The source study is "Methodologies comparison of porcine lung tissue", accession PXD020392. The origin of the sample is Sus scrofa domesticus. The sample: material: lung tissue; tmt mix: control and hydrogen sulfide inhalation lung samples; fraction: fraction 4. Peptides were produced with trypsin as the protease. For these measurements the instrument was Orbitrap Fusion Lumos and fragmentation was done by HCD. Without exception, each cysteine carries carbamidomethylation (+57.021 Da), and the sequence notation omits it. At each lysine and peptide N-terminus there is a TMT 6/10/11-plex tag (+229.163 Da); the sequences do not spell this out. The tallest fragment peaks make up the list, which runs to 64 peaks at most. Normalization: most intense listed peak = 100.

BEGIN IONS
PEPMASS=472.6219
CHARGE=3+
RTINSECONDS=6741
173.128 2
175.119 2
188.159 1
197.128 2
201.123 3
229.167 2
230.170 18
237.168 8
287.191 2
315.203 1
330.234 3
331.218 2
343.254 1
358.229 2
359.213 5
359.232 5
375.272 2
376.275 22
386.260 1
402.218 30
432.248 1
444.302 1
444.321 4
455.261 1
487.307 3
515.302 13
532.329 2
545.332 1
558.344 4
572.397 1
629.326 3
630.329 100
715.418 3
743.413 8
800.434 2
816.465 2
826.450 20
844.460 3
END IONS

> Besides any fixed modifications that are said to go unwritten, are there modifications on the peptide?
Nope.

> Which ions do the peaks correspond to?
y1 (376.275), y2 2+ (237.168), y3 (572.397), b1 (287.191), b2 (402.218), b3 (515.302), b4 (630.329), b5 (743.413), b6 (844.460), b6-H2O (826.450), a3 (487.307), a5 (715.418), a6 (816.465), int(TV-CO) (173.128), int(VP) (197.128), int(TV) (201.123), tag ion (230.170)

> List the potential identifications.
1. GDIDITVPK (confidence 0.99)

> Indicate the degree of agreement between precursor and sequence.
The error is +0.1 ppm, given a calculated m/z of 472.6219.

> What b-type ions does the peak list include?
b1, b2, b3, b4, b5 and b6.

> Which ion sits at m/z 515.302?
m/z 515.302, ion b3, the first 3 residues (GDI), charge 1+.

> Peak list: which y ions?
y1, y2 and y3.